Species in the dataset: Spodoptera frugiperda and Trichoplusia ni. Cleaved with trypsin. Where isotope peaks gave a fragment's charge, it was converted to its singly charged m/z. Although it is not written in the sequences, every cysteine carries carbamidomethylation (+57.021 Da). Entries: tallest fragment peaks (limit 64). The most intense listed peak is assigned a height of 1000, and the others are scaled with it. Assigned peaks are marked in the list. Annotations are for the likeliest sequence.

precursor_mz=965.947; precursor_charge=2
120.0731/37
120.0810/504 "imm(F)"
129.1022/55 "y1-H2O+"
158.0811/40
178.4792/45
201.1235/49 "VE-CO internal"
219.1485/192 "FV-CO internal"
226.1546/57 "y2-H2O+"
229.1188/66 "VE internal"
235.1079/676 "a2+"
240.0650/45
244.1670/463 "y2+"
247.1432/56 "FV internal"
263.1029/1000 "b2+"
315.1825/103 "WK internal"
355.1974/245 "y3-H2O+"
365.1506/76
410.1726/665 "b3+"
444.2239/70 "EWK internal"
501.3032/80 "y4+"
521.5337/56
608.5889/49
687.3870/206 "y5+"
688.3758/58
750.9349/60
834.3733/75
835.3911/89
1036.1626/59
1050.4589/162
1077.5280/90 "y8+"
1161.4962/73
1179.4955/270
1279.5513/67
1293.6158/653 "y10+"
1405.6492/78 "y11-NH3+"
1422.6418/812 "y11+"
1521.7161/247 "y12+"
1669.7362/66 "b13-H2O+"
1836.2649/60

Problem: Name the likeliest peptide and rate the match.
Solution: DFFVESENFEWKEPK
Reliability: firm